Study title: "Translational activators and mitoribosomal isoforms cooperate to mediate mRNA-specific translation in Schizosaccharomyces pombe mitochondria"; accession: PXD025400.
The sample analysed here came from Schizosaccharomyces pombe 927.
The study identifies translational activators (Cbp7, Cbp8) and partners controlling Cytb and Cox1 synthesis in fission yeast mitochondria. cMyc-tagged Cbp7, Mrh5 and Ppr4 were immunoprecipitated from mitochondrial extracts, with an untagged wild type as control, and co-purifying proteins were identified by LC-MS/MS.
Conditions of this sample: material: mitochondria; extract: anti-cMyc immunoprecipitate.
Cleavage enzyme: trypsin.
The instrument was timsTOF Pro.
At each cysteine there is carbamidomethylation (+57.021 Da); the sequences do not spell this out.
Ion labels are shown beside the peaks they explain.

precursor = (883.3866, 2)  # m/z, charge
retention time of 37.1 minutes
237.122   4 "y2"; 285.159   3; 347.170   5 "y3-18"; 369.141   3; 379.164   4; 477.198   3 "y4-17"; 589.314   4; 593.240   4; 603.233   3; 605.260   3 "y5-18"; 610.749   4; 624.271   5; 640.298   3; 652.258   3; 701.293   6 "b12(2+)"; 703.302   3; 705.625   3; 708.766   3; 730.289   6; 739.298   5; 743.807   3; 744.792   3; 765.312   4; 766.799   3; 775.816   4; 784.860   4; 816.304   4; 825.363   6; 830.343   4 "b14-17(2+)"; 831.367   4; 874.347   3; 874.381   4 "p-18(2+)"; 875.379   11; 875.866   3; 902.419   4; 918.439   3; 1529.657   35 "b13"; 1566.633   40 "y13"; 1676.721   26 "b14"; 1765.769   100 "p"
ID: AKPESSYHDQEEQFA [fairly confident, 90%]
Molecular formula: C76H108N20O29
Calculated monoisotopic mass: 1764.7591 Da
Mass error: -0.3 ppm
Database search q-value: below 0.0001
From protein: High-affinity glucose transporter ght5 (ght5, P78831)
Organism: Schizosaccharomyces pombe
Neutral mass: 1764.759 Da